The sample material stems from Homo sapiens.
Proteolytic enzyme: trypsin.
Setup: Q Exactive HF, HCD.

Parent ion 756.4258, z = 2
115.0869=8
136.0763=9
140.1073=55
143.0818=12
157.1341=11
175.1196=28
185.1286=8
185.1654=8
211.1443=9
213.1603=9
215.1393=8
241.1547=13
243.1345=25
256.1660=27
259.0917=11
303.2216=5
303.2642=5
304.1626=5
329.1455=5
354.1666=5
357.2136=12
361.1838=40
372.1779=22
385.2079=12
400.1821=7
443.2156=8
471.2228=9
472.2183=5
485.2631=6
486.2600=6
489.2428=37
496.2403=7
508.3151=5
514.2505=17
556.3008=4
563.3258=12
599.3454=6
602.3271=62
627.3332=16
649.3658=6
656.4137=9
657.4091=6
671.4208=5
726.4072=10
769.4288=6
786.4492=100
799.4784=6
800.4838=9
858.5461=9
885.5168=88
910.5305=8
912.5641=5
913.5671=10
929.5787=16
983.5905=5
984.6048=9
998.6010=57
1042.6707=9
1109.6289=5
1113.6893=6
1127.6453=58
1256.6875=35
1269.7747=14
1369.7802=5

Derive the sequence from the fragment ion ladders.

The precursor's neutral mass is 1510.837 Da, given m/z 756.4258 and charge 2+.

y series, read from the C-terminus, beginning at water plus a proton (19.018):
y1 175.1196: +156.1018 = R
y2 304.1626: +129.0430 = E
y3 361.1838: +57.0212 = G
y4 489.2428: +128.0590 = Q
y5 602.3271: +113.0843 = L/I
y 786.4492: +184.1221 = a mass that would fit A + L/I
y 885.5168: +99.0676 = V
y 998.6010: +113.0842 = L/I
y 1127.6453: +129.0443 = E
y 1256.6875: +129.0422 = E
y 1369.7802: +113.0927 = L/I
Subtracting the last y ion from MH+: 142.06 = perhaps A + A

b series from the N-terminal end, starting value H+ (1.007):
b2 143.0818: +142.0745 = perhaps A + A
b3 256.1660: +113.0842 = L/I
b4 385.2079: +129.0419 = E
b5 514.2505: +129.0426 = E
b6 627.3332: +113.0827 = L/I
b7 726.4072: +99.0740 = V
b 910.5305: +184.1233 = a mass that would fit A + L/I

Combined: [gap 142.0745]LEELV[gap 184.1233]LQGER. These steps give only the mass of each gap. Leu and Ile weigh the same, so both are written L.

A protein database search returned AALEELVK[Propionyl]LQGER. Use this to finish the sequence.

142.0745 Da is AA, whose residues add up to 142.074.
184.1233 Da is K[Propionyl], whose residues add up to 184.121.
Total: 1510.836 Da calculated, 1510.837 Da from the precursor.

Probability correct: 90%
Marked peaks: 115.0869 -> a(2); 143.0818 -> b(2); 157.1341 -> internal AL-CO; 175.1196 -> y(1); 185.1286 -> internal AL; 185.1654 -> internal LV-CO; 213.1603 -> internal LV; 215.1393 -> internal LE-CO; 243.1345 -> internal LE; 256.1660 -> b(3); 259.0917 -> internal EE; 304.1626 -> y(2); 354.1666 -> internal LEE-H2O; 357.2136 -> a(4); 361.1838 -> y(3); 372.1779 -> internal LEE; 385.2079 -> b(4); 443.2156 -> internal ALEE; 472.2183 -> y(4)-NH3; 485.2631 -> internal LEEL; 486.2600 -> a(5); 489.2428 -> y(4); 496.2403 -> b(5)-H2O; 514.2505 -> b(5); 599.3454 -> a(6); 602.3271 -> y(5); 627.3332 -> b(6); 726.4072 -> b(7); 769.4288 -> y(6)-NH3; 786.4492 -> y(6); 885.5168 -> y(7); 910.5305 -> b(8); 998.6010 -> y(8); 1109.6289 -> y(9)-H2O; 1127.6453 -> y(9); 1256.6875 -> y(10); 1369.7802 -> y(11)